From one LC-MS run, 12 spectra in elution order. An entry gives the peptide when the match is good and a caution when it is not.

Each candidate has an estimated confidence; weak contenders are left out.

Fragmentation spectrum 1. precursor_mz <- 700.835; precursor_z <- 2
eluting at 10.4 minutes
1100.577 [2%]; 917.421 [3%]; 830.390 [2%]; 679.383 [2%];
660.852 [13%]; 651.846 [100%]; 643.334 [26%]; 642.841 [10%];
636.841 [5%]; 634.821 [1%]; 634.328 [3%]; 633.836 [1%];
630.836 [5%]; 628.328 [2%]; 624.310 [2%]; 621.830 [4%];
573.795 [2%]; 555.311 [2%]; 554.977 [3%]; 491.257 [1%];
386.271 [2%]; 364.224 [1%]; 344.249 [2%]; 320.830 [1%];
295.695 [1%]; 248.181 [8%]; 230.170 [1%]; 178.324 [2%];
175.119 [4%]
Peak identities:
175.119 → y1 +R
624.310 → y5
386.271 → b1 +(+229.16)-R
830.390 → y7-H3PO4
917.421 → y8-H3PO4
679.383 → b4-H3PO4
491.257 → b7-H3PO4²⁺
651.846 → precursor-H3PO4²⁺
230.170 → whole tag
Best candidate: (+229.16)-RSHS(+79.97)SSQFR
P(correct): 75%
Other possibilities: (+229.16)-RS(+79.97)HSSSQFR, 25%
Too few site-determining ions to place the modification firmly.

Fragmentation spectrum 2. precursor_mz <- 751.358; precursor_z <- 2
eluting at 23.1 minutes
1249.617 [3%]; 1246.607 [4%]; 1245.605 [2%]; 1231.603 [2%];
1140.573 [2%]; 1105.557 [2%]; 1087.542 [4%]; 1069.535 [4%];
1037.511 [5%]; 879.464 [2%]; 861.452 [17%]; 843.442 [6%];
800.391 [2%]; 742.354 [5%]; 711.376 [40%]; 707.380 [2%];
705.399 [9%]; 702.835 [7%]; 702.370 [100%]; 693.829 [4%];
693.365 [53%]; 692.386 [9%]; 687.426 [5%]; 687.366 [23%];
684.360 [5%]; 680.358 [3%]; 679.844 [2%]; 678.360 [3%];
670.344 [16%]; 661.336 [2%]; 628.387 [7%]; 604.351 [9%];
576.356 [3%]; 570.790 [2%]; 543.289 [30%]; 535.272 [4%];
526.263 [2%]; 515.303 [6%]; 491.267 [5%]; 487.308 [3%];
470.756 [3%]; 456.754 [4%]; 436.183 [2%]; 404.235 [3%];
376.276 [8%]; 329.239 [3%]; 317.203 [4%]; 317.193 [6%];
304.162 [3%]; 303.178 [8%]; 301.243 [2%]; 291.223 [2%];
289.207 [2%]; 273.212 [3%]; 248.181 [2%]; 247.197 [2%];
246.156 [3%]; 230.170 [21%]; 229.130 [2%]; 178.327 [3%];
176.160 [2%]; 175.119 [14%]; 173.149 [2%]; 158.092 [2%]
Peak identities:
175.119 → y1 +R
246.156 → y2 +A
317.193 → y3 +A
543.289 → y5 +PE
317.203 → b1 +(+229.16)-S
404.235 → b2 +S
491.267 → b3 +S
604.351 → b4 +L
705.399 → b5 +T
158.092 → y1-NH3
229.130 → y2-NH3
526.263 → y5-NH3
800.391 → y8-H3PO4
861.452 → b7-H3PO4
1087.542 → b9-H3PO4
289.207 → a1
576.356 → a4
702.370 → precursor-H3PO4²⁺
742.354 → precursor-H2O²⁺
230.170 → whole tag
Best candidate: (+229.16)-SSSLTSS(+79.97)PEAAR
P(correct): 85%
Other possibilities: (+229.16)-SSSLTS(+79.97)SPEAAR, 10%
Too few site-determining ions to place the modification firmly.
Formula: C55[13C]4H102N16[15N]O26P
Bonds covered: 9 of 11
Residues the ladder does not order: S6-S7, P8-E9

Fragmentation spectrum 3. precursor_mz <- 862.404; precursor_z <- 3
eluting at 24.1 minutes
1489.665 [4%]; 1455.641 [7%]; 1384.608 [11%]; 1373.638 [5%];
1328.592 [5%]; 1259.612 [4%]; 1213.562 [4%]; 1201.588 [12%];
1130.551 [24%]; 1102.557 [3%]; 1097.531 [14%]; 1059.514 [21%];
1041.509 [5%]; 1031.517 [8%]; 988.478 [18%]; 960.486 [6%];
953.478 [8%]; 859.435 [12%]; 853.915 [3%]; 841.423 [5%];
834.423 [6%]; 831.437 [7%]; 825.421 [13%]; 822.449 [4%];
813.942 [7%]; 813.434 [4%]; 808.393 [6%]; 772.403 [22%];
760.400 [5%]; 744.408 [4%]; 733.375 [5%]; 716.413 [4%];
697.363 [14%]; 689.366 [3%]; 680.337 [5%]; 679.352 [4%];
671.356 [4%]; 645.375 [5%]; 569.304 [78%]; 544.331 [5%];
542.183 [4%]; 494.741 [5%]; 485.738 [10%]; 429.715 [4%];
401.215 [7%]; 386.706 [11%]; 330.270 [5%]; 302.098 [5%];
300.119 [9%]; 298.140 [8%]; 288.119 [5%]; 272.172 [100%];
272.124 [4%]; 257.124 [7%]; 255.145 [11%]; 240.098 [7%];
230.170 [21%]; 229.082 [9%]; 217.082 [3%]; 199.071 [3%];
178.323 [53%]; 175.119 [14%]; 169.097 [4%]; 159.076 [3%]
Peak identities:
175.119 → y1 +R
272.172 → y2 +P
401.215 → y3 +E
569.304 → y5 +PA
697.363 → y6 +Q
825.421 → y7 +Q
953.478 → y8 +Q
1097.531 → y10 +GS
1384.608 → y13 +GDD
1455.641 → y14 +A
229.082 → b2 +(+42.01)-AD
300.119 → b3 +A
772.403 → b5 +DK(+229.16)
386.706 → b5²⁺
859.435 → b6 +S
988.478 → b7 +E
494.741 → b7²⁺
1059.514 → b8 +A
1130.551 → b9 +A
1201.588 → b10 +A
1373.638 → b12 +GD
255.145 → y2-NH3
679.352 → y6-H2O
680.337 → y6-NH3
808.393 → y7-NH3
841.423 → b6-H2O
485.738 → b7-H2O²⁺
1041.509 → b8-H2O
272.124 → a3
744.408 → a5
831.437 → a6
960.486 → a7
1031.517 → a8
1102.557 → a9
169.097 → int(PA)
199.071 → int(SE-H2O)
217.082 → int(SE)
257.124 → int(QQ)
288.119 → int(SEA)
298.140 → int(PAE)
302.098 → int(DAD)
544.331 → int(ADK(+229.16))
645.375 → int(K(+229.16)SEA)
689.366 → int(DK(+229.16)SE)
230.170 → whole tag
Best candidate: (+42.01)-ADADK(+229.16)SEAAAGDDGSQQQPAEPR
P(correct): 99%
Formula: C101[13C]4H166N31[15N]O44
Bonds covered: 17 of 22
Residues the ladder does not order: A1-D2, D4-K5, G11-D12, G14-S15, P19-A20

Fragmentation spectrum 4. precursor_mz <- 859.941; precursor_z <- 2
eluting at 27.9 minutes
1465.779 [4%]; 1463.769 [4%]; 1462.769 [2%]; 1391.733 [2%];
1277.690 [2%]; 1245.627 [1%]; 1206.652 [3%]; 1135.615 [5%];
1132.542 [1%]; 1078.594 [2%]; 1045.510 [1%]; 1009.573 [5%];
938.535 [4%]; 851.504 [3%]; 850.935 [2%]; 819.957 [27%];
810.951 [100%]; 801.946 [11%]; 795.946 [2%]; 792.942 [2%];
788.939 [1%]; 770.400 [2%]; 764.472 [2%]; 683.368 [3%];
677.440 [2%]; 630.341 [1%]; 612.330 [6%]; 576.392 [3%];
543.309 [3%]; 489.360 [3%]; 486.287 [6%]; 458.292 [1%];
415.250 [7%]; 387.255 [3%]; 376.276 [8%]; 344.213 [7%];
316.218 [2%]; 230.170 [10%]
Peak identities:
376.276 → y1 +K(+229.16)
489.360 → y2 +L
576.392 → y3 +S
677.440 → y4 +T
764.472 → y5 +S
851.504 → y6 +S
938.535 → y7 +S
1009.573 → y8 +A
344.213 → b1 +(+229.16)-N
415.250 → b2 +A
486.287 → b3 +A
543.309 → b4 +G
1078.594 → y9-H3PO4
1135.615 → y10-H3PO4
1206.652 → y11-H3PO4
1277.690 → y12-H3PO4
612.330 → b5-H3PO4
683.368 → b6-H3PO4
770.400 → b7-H3PO4
1045.510 → b10-H3PO4
1132.542 → b11-H3PO4
1245.627 → b12-H3PO4
316.218 → a1
387.255 → a2
458.292 → a3
810.951 → precursor-H3PO4²⁺
850.935 → precursor-H2O²⁺
230.170 → whole tag
Best candidate: (+229.16)-NAAGS(+79.97)ASSSTSLK(+229.16)
P(correct): 98%
Formula: C62[13C]8H122N17[15N]2O28P
Bonds covered: 12 of 12
Residues the ladder does not order: none

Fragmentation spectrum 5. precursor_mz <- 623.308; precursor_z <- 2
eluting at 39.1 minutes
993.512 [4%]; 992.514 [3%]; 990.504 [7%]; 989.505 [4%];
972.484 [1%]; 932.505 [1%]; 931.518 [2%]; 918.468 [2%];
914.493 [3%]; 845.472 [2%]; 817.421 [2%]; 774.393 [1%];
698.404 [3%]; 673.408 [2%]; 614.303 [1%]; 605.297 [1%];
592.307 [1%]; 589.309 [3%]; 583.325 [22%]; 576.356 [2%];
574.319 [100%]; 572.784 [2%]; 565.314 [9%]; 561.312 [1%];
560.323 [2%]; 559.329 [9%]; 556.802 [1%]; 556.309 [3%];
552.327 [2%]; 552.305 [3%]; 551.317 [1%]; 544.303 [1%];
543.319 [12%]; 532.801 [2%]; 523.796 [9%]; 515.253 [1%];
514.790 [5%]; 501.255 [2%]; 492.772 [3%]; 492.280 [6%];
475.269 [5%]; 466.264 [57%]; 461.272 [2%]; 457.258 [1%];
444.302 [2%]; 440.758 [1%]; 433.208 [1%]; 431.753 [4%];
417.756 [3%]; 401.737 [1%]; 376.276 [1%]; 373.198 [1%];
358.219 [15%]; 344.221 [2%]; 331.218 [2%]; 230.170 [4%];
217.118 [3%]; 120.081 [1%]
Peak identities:
217.118 → y2 +PT
331.218 → b1 +(+229.16)-T
444.302 → b2 +I
559.329 → b3 +D
358.219 → b4²⁺ +R
431.753 → b5²⁺ +F
515.253 → b6²⁺ +S(+79.97)
433.208 → y4-H3PO4
589.309 → y5-H3PO4
817.421 → y7-H3PO4
698.404 → b4-NH3
845.472 → b5-NH3
931.518 → b6-H3PO4
466.264 → b6-H3PO4²⁺
514.790 → b7-H3PO4²⁺
574.319 → precursor-H3PO4²⁺
614.303 → precursor-H2O²⁺
120.081 → F immonium
230.170 → whole tag
Best candidate: (+229.16)-TIDRFS(+79.97)PT
P(correct): 99%
Formula: C49[13C]4H86N12[15N]O19P
Bonds covered: 6 of 7
Residues the ladder does not order: P7-T8

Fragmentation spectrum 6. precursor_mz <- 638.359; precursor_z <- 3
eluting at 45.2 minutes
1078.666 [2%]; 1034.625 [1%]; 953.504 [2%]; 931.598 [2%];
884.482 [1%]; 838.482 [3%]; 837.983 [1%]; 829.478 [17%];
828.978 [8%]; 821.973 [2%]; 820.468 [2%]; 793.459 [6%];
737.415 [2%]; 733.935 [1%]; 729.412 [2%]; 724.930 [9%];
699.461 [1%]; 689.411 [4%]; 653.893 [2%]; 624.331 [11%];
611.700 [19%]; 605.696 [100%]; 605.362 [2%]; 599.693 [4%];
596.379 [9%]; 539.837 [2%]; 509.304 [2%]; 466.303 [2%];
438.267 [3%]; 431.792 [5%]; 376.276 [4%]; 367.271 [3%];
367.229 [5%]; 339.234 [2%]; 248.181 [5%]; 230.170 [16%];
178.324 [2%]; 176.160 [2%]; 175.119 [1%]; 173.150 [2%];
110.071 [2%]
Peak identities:
376.276 → y1 +K(+229.16)
367.271 → y2²⁺ +K(+229.16)
431.792 → y3²⁺ +E
367.229 → b1 +(+229.16)-H
438.267 → b2 +A
509.304 → b3 +A
624.331 → b4 +D
737.415 → b5 +I
884.482 → b6 +F
931.598 → y4-H3PO4
466.303 → y4-H3PO4²⁺
1078.666 → y5-H3PO4
539.837 → y5-H3PO4²⁺
596.379 → y6-H3PO4²⁺
653.893 → y7-H3PO4²⁺
689.411 → y8-H3PO4²⁺
724.930 → y9-H3PO4²⁺
953.504 → b7-H3PO4
339.234 → a1
605.696 → precursor-H3PO4³⁺
110.071 → H immonium
230.170 → whole tag
Best candidate: (+229.16)-HAADIFS(+79.97)EK(+229.16)K(+229.16)
P(correct): 99%
Formula: C75[13C]12H141N17[15N]3O25P
Bonds covered: 9 of 9
Residues the ladder does not order: none

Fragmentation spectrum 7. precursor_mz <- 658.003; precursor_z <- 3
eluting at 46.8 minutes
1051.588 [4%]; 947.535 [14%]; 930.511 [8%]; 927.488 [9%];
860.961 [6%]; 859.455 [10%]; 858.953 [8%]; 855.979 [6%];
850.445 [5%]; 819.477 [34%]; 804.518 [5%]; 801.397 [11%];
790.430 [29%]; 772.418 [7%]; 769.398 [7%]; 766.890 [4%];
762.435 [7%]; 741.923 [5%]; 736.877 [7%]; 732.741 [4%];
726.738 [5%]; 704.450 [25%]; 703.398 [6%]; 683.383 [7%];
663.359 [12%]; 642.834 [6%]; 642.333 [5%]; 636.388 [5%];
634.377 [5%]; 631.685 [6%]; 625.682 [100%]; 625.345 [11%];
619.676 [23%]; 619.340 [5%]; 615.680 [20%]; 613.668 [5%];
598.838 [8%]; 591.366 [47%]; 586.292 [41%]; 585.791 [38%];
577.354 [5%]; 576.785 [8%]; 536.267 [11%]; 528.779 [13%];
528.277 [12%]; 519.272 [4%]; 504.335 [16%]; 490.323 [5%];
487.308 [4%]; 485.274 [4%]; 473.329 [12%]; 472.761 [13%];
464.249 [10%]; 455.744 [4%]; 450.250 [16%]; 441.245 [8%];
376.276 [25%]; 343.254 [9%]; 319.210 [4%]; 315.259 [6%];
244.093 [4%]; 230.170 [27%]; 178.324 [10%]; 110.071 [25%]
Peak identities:
376.276 → y1 +K(+229.16)
504.335 → y2 +Q
591.366 → y3 +S
704.450 → y4 +L
819.477 → y5 +D
947.535 → y6 +Q
343.254 → b1 +(+229.16)-I
490.323 → b2 +F
577.354 → b3 +S
634.377 → b4 +G
487.308 → y2-NH3
930.511 → y6-NH3
703.398 → b5-H3PO4
790.430 → b6-H3PO4
927.488 → b7-H3PO4
464.249 → b7-H3PO4²⁺
528.277 → b8-H3PO4²⁺
585.791 → b9-H3PO4²⁺
642.333 → b10-H3PO4²⁺
315.259 → a1
625.345 → precursor-H3PO4³⁺
244.093 → int(QD)
110.071 → H immonium
230.170 → whole tag
528.779 → b8-H3PO4²⁺ 13C
586.292 → b9-H3PO4²⁺ 13C
642.834 → b10-H3PO4²⁺ 13C
Best candidate: (+229.16)-IFSGS(+79.97)SHQDLSQK(+229.16)
P(correct): 60%
Other possibilities: (+229.16)-IFSGSS(+79.97)HQDLSQK(+229.16), 35%; (+229.16)-LFSGSS(+79.97)HQDLSQK(+229.16), 5%

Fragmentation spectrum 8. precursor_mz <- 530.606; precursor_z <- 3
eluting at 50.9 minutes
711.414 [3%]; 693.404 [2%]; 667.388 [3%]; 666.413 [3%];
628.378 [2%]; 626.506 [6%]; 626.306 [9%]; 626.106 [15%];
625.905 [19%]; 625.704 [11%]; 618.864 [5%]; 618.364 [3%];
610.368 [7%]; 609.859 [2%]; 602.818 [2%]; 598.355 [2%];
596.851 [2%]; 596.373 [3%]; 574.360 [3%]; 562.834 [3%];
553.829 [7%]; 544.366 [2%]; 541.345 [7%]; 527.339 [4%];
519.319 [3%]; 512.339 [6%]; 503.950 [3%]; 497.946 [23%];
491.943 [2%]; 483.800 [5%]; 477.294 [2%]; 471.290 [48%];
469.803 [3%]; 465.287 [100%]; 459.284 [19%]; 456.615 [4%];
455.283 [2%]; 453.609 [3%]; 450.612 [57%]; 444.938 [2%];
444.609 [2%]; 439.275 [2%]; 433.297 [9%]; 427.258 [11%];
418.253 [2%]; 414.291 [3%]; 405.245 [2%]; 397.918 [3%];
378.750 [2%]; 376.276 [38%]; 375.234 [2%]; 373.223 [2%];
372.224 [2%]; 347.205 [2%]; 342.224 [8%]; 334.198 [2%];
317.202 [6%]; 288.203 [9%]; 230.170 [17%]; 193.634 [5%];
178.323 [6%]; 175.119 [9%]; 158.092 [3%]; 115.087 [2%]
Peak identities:
175.119 → y1 +R
288.203 → y2 +L
317.202 → b1 +(+229.16)-S
527.339 → b3 +PL
342.224 → b4²⁺ +R
158.092 → y1-NH3
541.345 → y5-H3PO4
628.378 → y6-H3PO4
666.413 → b4-NH3
427.258 → b6-H3PO4²⁺
483.800 → b7-H3PO4²⁺
519.319 → b8-H3PO4²⁺
602.818 → b9-H3PO4²⁺
497.946 → precursor-H3PO4³⁺
230.170 → whole tag
Best candidate: (+229.16)-SPLRT(+79.97)SLAS(+79.97)LR
P(correct): 80%
Other possibilities: (+229.16)-SPLRTS(+79.97)LAS(+79.97)LR, 15%
Too few site-determining ions to place the modification firmly.

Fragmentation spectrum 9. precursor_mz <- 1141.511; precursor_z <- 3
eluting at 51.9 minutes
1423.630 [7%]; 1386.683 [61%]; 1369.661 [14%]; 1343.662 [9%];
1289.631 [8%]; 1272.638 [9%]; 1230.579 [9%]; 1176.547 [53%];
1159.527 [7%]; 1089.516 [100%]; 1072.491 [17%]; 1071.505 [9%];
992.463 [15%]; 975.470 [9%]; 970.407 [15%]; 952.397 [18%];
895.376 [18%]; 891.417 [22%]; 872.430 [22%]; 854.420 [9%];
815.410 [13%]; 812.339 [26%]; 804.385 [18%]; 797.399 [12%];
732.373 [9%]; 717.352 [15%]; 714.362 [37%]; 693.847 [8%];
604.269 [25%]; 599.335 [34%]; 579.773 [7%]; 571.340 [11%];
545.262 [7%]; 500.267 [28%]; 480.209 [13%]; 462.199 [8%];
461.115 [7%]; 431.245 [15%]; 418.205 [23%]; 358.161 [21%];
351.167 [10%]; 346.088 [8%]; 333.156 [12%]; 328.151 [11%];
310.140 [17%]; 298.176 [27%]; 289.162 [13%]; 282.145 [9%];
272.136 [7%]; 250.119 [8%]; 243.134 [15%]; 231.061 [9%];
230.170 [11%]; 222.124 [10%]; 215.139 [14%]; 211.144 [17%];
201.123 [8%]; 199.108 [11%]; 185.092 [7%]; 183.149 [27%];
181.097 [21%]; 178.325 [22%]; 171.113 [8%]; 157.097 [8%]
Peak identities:
289.162 → y2 +RN
418.205 → y3 +E
604.269 → y5 +GE
717.352 → y6 +L
804.385 → y7 +S
891.417 → y8 +S
992.463 → y9 +T
1089.516 → y10 +P
545.262 → y10²⁺
1176.547 → y11 +S
1289.631 → y12 +L
1386.683 → y13 +P
693.847 → y13²⁺
431.245 → b2 +(+229.16)-SN
812.339 → b5 +S(+79.97)VD
970.407 → b7 +TG
272.136 → y2-NH3
1071.505 → y10-H2O
1072.491 → y10-NH3
1159.527 → y11-NH3
579.773 → y11-H2O²⁺
1369.661 → y13-NH3
500.267 → b3-H3PO4
599.335 → b4-H3PO4
714.362 → b5-H3PO4
815.410 → b6-H3PO4
895.376 → b6-H2O
872.430 → b7-H3PO4
952.397 → b7-H2O
1230.579 → b11-H3PO4
1343.662 → b12-H3PO4
1423.630 → b12-H2O
157.097 → int(PS-CO)
171.113 → int(LG)
181.097 → int(PT-H2O)
183.149 → int(PL-CO)
185.092 → int(PS)
199.108 → int(PT)
201.123 → int(SL)
211.144 → int(PL)
298.176 → int(PLS)
310.140 → int(PTE-H2O)
328.151 → int(PTE)
230.170 → whole tag
Best candidate: (+229.16)-SNS(+79.97)VDTGPSSSLST(+79.97)PTEPLSPTSSLGEERN
P(correct): 55%
Other possibilities: (+229.16)-SNS(+79.97)VDTGPSSSLS(+79.97)TPTEPLSPTSSLGEERN, 25%; (+229.16)-SNS(+79.97)VDTGPSSSLSTPT(+79.97)EPLSPTSSLGEERN, 10%
Too few site-determining ions to place the modification firmly.

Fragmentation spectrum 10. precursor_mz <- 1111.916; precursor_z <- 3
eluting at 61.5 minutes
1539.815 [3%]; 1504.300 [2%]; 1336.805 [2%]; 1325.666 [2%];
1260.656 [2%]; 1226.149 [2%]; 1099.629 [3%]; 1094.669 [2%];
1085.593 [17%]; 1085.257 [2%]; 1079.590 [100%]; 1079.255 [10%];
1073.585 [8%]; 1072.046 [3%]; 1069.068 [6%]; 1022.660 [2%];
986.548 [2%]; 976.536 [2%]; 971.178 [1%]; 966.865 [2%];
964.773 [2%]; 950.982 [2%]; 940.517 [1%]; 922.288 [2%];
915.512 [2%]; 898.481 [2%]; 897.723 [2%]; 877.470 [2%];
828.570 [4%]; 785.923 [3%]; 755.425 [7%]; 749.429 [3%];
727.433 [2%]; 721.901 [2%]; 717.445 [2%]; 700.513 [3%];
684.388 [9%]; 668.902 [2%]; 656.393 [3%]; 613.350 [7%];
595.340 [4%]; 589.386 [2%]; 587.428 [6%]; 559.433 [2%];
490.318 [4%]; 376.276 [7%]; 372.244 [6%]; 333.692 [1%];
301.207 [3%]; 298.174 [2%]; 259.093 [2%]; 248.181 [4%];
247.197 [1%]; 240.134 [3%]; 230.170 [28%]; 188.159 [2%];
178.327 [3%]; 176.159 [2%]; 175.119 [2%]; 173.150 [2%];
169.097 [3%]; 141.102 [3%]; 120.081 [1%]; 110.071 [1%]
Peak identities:
376.276 → y1 +K(+229.16)
490.318 → y2 +N
589.386 → y3 +V
717.445 → y4 +Q
587.428 → b1 +(+229.16)-K(+229.16)
700.513 → b2 +I
828.570 → b3 +Q
1094.669 → b5 +HE
1336.805 → b7 +LE
668.902 → b7²⁺
1069.068 → b14²⁺
915.512 → y6-H3PO4
986.548 → y7-H3PO4
1099.629 → y8-H3PO4
785.923 → y12-H3PO4²⁺
559.433 → a1
1079.255 → precursor-H3PO4³⁺
110.071 → H immonium
230.170 → whole tag
Best candidate: (+229.16)-K(+229.16)IQHELEEAEERADIAES(+79.97)QVNK(+229.16)
P(correct): 50%
Other possibilities: (+229.16)-K(+229.16)LQHELEEAEERADIAES(+79.97)QVNK(+229.16), 50%
The sequence fits with Ile and with Leu.

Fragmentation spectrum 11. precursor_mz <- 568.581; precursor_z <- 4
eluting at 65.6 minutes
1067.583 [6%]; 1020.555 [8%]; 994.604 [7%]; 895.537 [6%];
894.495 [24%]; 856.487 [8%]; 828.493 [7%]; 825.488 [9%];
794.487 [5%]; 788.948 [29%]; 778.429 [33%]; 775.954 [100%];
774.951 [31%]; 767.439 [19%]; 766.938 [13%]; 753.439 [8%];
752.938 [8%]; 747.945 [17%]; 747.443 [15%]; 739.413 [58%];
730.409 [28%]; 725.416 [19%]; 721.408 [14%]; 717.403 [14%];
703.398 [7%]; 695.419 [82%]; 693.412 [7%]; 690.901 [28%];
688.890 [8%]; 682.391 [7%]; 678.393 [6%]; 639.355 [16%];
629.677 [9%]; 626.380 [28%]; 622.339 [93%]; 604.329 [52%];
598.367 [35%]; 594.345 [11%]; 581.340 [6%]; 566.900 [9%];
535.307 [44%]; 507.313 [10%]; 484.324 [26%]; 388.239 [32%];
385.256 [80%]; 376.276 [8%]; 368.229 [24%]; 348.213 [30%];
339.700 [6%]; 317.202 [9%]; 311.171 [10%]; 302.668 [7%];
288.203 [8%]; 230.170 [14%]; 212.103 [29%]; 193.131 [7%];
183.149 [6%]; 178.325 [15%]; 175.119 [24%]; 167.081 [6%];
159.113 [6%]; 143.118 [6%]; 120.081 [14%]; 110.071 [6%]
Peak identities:
175.119 → y1 +R
288.203 → y2 +I
385.256 → y3 +P
193.131 → y3²⁺
484.324 → y4 +V
598.367 → y5 +N
695.419 → y6 +P
348.213 → y6²⁺
794.487 → y7 +V
895.537 → y8 +T
994.604 → y9 +V
626.380 → y11²⁺ +TR
690.901 → y12²⁺ +E
747.443 → y13²⁺ +L
775.954 → y14²⁺ +G
825.488 → y15²⁺ +V
317.202 → b1 +(+229.16)-S
388.239 → b2 +A
535.307 → b3 +F
622.339 → b4 +S
721.408 → b5 +V
778.429 → b6 +G
1020.555 → b8 +LE
639.355 → b10²⁺ +TR
688.890 → b11²⁺ +V
739.413 → b12²⁺ +T
788.948 → b13²⁺ +V
894.495 → b15²⁺ +PN
368.229 → y3-NH3
581.340 → y5-NH3
678.393 → y6-NH3
339.700 → y6-NH3²⁺
682.391 → y12-NH3²⁺
767.439 → y14-NH3²⁺
604.329 → b4-H2O
703.398 → b5-H2O
730.409 → b12-H2O²⁺
507.313 → a3
594.345 → a4
693.412 → a5
212.103 → int(PN)
311.171 → int(VPN)
120.081 → F immonium
230.170 → whole tag
747.945 → y13²⁺ 13C
Best candidate: (+229.16)-SAFSVGLETRVTVPNVPIR
P(correct): 99%
Formula: C99[13C]4H172N27[15N]O29
Bonds covered: 17 of 18
Residues the ladder does not order: T9-R10

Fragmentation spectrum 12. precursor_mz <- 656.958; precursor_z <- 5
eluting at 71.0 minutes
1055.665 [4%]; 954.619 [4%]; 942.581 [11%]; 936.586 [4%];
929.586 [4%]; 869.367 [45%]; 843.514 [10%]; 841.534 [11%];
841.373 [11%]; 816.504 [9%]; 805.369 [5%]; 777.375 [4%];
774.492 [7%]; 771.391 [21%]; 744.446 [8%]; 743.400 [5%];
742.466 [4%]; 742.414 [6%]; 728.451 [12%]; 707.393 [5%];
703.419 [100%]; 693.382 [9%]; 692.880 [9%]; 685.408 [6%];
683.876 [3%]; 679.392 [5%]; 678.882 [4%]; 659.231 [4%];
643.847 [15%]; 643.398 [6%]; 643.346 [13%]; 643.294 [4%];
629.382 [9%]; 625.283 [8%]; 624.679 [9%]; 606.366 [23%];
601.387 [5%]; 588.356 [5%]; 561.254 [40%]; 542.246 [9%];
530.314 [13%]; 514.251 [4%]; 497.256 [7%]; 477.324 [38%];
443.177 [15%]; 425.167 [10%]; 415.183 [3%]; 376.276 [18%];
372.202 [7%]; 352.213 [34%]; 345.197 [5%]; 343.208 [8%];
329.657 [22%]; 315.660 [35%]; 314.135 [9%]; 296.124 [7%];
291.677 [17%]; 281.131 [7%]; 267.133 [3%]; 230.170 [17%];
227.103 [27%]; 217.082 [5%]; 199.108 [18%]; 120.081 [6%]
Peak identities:
376.276 → y1 +K(+229.16)
477.324 → y2 +T
606.366 → y3 +E
703.419 → y4 +P
352.213 → y4²⁺
816.504 → y5 +L
929.586 → y6 +I
345.197 → b1 +(+229.16)-D
659.231 → b3 +M(+15.99)S(+79.97)
869.367 → b5 +PL
588.356 → y3-H2O
685.408 → y4-H2O
343.208 → y4-H2O²⁺
561.254 → b3-H3PO4
771.391 → b5-H3PO4
805.369 → b5-CH4SO
841.373 → a5
199.108 → int(PE-CO)
217.082 → int(ES)
227.103 → int(PE)
296.124 → int(PES-H2O)
314.135 → int(PES)
443.177 → int(PESE)
530.314 → int(GK(+229.16)D)
542.246 → int(PESEV)
629.382 → int(GK(+229.16)DV)
643.294 → int(PESEVT)
643.398 → int(LGK(+229.16)D)
230.170 → whole tag
Best candidate: (+229.16)-DM(+15.99)S(+79.97)PLPESEVTLGK(+229.16)DVVILPETK(+229.16)
P(correct): 90%
Formula: C134[13C]12H246N28[15N]3O48PS
Bonds covered: 9 of 22
Residues the ladder does not order: M2-S3, P4-L5, P6-V17

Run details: Taxonomy: Mus musculus. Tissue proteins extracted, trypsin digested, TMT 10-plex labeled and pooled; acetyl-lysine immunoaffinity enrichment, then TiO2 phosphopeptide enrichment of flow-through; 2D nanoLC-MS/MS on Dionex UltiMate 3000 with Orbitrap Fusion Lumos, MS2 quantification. Sample conditions: strain: C57BL/6J; material: quadriceps muscle; extract: TiO2 phosphopeptide enrichment (acetyl-lysine flow-through); sex: male; mixed groups: young, aged, aged + Corylin, pooled reference. Enzymatic digestion was performed using trypsin. Source instrument: Orbitrap Fusion Lumos.